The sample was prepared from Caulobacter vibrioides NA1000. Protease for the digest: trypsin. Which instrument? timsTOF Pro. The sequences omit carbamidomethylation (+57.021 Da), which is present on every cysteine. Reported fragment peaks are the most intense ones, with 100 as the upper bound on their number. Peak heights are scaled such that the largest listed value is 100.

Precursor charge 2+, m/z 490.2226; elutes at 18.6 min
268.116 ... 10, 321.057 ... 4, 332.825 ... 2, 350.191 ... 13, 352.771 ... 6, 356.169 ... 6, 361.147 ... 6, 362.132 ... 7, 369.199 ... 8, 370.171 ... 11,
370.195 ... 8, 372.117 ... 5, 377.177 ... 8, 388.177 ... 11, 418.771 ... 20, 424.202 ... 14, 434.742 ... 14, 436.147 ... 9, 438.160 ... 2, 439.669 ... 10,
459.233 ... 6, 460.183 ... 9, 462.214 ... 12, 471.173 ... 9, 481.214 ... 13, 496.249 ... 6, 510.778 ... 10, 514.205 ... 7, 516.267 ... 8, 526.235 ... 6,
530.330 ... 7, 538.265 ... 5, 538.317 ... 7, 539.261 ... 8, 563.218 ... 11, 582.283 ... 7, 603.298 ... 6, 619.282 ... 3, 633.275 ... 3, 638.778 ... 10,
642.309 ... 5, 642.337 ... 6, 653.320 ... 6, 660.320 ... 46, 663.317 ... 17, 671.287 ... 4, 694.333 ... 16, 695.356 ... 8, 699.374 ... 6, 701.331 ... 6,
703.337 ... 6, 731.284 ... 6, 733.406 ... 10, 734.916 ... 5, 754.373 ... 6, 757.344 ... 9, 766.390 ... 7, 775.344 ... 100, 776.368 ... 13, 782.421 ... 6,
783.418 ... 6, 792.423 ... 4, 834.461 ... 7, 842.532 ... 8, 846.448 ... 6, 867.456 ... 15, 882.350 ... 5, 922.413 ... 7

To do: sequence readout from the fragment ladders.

For precursor m/z 490.2226 and charge 2+: neutral mass 978.431 Da.

y fragments, read from the C-terminus, starting with one water and one proton (19.018):
y ion 369.199: +350.181 = a gap that this step does not resolve
y ion 516.267: +147.068 = F
y ion 603.298: +87.031 = S
y ion 660.320: +57.022 = G
y ion 775.344: +115.024 = D
y ion 922.413: +147.069 = F
Remainder from the last y ion to MH+: 57.02 = G

What the steps support is GFDGSF<350.181>; they leave the rest open.

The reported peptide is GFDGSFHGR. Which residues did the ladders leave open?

The gap of 350.181 is HGR, calculated 350.181.
Its calculated mass is 978.431 Da, and the precursor gives 978.431.

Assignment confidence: very high
Fragment ions:
369.199 → y3
388.177 → y7^2+
481.214 → p-18^2+
516.267 → y4
603.298 → y5
642.309 → y6-18
660.320 → y6
757.344 → y7-18
775.344 → y7
922.413 → y8